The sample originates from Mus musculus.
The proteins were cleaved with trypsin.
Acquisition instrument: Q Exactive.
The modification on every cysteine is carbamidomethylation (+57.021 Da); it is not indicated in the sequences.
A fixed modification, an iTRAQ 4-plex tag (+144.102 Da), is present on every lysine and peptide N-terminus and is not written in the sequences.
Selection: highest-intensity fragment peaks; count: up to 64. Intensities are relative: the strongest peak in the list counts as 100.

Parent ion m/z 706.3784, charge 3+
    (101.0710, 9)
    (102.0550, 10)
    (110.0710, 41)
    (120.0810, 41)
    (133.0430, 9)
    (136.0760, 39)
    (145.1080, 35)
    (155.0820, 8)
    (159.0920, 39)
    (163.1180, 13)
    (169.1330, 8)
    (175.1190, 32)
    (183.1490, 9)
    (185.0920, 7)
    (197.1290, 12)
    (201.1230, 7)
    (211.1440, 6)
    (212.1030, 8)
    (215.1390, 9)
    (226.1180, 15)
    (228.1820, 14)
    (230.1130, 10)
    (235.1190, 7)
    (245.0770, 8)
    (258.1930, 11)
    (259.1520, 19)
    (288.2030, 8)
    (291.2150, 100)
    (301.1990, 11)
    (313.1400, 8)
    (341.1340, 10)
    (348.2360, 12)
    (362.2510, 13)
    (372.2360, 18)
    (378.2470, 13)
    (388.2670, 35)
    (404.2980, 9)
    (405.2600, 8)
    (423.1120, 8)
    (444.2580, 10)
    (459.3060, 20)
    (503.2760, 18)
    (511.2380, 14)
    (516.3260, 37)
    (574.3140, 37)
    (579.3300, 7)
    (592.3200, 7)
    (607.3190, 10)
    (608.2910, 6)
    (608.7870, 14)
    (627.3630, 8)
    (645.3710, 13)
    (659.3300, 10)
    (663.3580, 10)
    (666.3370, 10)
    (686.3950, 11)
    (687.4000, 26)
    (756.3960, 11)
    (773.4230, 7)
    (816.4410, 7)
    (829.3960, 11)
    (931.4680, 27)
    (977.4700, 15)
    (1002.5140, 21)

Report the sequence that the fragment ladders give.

Precursor (3+) at m/z 706.3784: neutral mass 2116.113 Da.

y ladder from the C-terminus, baseline water + proton = 19.018:
y1 291.2150: +272.1972 = K(+144.10)
y2 362.2510: +71.0360 = A
y3 459.3060: +97.0550 = P
y4 516.3260: +57.0200 = G
y5 645.3710: +129.0450 = E
y6 773.4230: +128.0520 = Q
Gap between the last y ion and the whole peptide (MH+): 1343.70 = an open gap

b-ion ladder, read starting at the N-terminus, from a single proton (1.007):
b1 259.1520: +258.1447 = N with the terminal +144.10
b2 372.2360: +113.0840 = L/I
b3 503.2760: +131.0400 = M
b4 574.3140: +71.0380 = A
b5 687.4000: +113.0860 = L/I
b6 816.4410: +129.0410 = E
b7 931.4680: +115.0270 = tentatively D
b8 1002.5140: +71.0460 = A

b 1002.5140 plus y 773.4230 differs from the neutral mass plus two protons by 342.19 = maybe R + W; order not shown

Reading, N- to C-terminus: NLMALE[115.0270 Da]A[342.19 Da]QEGPAK (unresolved stretches are given as masses). Any L could be I.

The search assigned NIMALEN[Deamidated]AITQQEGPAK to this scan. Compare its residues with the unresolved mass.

- N[Deamidated]: calculated 115.027, observed 115.0270
- ITQ: calculated 342.190, observed 342.19
Peptide mass: 2116.108 Da (calculated).

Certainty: almost certain
Peak annotations: 101.0710 = Q immonium, 102.0550 = E immonium, 145.1080 = intact tag, 226.1180 = internal-GPA, 259.1520 = b1, 291.2150 = y1, 362.2510 = y2, 372.2360 = b2, 459.3060 = y3, 503.2760 = b3, 516.3260 = y4, 574.3140 = b4, 627.3630 = y5-H2O, 645.3710 = y5, 687.4000 = b5, 756.3960 = y6-NH3, 773.4230 = y6, 816.4410 = b6, 931.4680 = b7, 1002.5140 = b8